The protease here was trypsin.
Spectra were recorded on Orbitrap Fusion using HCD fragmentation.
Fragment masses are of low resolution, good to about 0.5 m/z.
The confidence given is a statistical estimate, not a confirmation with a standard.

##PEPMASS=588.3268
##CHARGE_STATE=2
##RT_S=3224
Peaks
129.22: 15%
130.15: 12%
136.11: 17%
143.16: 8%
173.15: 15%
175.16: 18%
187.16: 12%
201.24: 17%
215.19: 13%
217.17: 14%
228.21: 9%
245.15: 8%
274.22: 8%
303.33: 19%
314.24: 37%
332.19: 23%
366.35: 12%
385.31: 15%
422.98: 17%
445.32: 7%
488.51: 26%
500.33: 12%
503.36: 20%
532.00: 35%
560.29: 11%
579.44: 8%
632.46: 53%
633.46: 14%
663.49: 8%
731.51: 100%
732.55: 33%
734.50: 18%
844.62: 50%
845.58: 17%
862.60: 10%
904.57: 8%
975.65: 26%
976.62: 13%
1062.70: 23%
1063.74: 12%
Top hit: LSMIVEAEKR
Certainty: 0.99
Mods: none
Monoisotopic mass: 1174.6380 Da
Explained intensity: 75%
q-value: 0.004
Order not fixed by the main ion series: A7-E8
Fragment ions:
- 175.16: y1
- 303.33: y2
- 503.36: y4
- 632.46: y5
- 731.51: y6
- 366.35: y6(2+)
- 844.62: y7
- 422.98: y7(2+)
- 975.65: y8
- 488.51: y8(2+)
- 1062.70: y9
- 532.00: y9(2+)
- 201.24: b2
- 332.19: b3
- 445.32: b4
- 314.24: b3-H2O
- 173.15: a2
- 579.44: prec-H2O(2+)
- 633.46: y5 isotope
- 732.55: y6 isotope
- 845.58: y7 isotope
- 976.62: y8 isotope
- 1063.74: y9 isotope